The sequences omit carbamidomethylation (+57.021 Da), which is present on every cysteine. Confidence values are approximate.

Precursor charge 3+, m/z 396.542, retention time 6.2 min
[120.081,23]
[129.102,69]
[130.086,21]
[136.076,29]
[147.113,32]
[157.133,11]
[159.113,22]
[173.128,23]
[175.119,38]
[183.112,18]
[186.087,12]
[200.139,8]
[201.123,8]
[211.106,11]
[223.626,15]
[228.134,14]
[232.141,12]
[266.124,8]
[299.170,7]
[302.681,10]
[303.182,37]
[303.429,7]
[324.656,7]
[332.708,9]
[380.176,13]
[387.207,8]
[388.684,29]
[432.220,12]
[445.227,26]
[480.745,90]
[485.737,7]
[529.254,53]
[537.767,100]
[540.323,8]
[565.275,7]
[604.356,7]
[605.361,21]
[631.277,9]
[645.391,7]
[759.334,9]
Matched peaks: y1 +R = 175.12, y3 2+ +RD = 223.63, y5 2+ +SD = 324.66, y6 2+ +Q = 388.68, y7 2+ +L = 445.23, y8 2+ +A = 480.75, y9 2+ +N = 537.77, b2 +LN = 228.13, b3 +A = 299.17, y5-NH3 = 631.28, y6-NH3 = 759.33, y6-NH3 2+ = 380.18, y9-NH3 2+ = 529.25, b2-NH3 = 211.11, a2 = 200.14, int. NA = 186.09
Plausible peptides:
* LNALQSDRDR (confident)
Theoretical neutral mass: 1186.6054 Da; Share of listed intensity explained: 52%; Backbone bonds with an ion: 7 of 9; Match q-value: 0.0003; From protein: V-SNARE coiled-coil homology domain-containing protein (AWC38_SpisGene1472, A0A2B4SWT0); Observed mass: 1186.604 Da; Stretches of unproven order: S6-D7, R8-D9

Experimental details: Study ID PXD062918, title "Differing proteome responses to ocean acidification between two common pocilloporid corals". The analysed material came from Stylophora pistillata. Sample conditions: material: whole body tissue; treatment: seawater pCO2 ~940 ppm; time: 62 days; medium: seawater at 28 C; method: Q Exactive HF, label-free. Proteins were proteolysed with trypsin. Method used for fragmentation: HCD.